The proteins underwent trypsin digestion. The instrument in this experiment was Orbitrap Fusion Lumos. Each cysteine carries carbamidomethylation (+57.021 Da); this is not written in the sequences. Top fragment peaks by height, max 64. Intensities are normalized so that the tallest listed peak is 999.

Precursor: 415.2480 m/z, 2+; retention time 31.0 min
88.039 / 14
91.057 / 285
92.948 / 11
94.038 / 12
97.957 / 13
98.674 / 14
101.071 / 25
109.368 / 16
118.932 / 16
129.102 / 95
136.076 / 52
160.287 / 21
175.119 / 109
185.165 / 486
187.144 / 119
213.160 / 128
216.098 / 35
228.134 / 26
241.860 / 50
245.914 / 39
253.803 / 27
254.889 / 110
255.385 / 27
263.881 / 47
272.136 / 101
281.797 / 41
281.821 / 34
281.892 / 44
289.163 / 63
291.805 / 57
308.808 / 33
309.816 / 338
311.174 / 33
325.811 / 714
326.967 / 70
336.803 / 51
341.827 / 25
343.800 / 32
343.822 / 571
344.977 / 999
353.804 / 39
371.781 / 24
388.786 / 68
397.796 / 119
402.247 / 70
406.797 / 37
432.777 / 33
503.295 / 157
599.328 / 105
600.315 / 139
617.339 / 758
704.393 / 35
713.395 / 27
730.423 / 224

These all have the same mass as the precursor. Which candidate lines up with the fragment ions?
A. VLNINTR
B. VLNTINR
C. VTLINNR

Pick B, VLNTINR. The counts of b and y ions that match are 5 for A, 7 for B and 3 for C.

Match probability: 99%
Fragment matches:
175.119	y1
185.165	a2
213.160	b2
272.136	y2-NH3
289.163	y2
402.247	y3
503.295	y4
599.328	y5-H2O
600.315	y5-NH3
617.339	y5
713.395	y6-NH3
730.423	y6